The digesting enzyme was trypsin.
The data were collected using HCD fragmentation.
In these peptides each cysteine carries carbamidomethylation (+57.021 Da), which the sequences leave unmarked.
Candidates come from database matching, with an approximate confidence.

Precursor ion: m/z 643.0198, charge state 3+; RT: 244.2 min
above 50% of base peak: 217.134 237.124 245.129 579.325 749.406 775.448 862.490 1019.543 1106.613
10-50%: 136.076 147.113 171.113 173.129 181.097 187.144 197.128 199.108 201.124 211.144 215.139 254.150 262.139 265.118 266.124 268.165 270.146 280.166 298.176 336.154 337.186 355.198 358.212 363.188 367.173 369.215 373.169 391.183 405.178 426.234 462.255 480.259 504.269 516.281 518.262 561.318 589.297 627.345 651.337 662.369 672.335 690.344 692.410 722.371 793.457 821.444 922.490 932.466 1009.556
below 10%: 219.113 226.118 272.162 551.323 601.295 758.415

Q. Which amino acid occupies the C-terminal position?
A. K = lysine.

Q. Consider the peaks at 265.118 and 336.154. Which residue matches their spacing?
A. Observed difference: 71.036. Matching residue: alanine (A). Residue mass: 71.037.

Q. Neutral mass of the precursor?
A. Take the m/z, subtract 1.00728, multiply what remains by 3, and you get 1926.038 Da.

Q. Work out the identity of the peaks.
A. {"y1+ +K": 147.113, "y2+ +D": 262.139, "y3+ +T": 363.188, "y4+ +V": 462.255, "y5+ +V": 561.318, "y6+ +T": 662.369, "y7+ +S": 749.406, "y8+ +L": 862.490, "y9+ +F": 1009.556, "y10+ +P": 1106.613, "b2+ +TY": 265.118, "b3+ +A": 336.154, "b8+": 821.444, "y5-H2O++": 272.162, "b4-H2O+": 405.178, "b5-H2O+": 518.262, "b6-H2O+": 589.297, "b7-H2O+": 690.344, "a2+": 237.124, "internal-SL-CO": 173.129, "internal-TL-CO": 187.144, "internal-TL-H2O": 197.128, "internal-SL": 201.124, "internal-LP": 211.144, "internal-TL": 215.139, "internal-PF-CO": 217.134, "internal-PF": 245.129, "internal-LPF": 358.212, "immonium Y": 136.076}

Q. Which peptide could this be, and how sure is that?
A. TYASLATLPFLSTVVTDK
How sure: confident, 99%

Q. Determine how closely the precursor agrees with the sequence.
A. The calculated value is m/z 643.0189, and the resulting error is +1.3 ppm.

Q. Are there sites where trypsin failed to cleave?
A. No site was missed.

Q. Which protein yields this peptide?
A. Complex I assembly factor TMEM126B, mitochondrial (TMEM126B, Q8IUX1), residues 106 to 123.

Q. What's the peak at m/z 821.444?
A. Identity of m/z 821.444: b8+ - the first 8 residues (TYASLATL), charge 1+.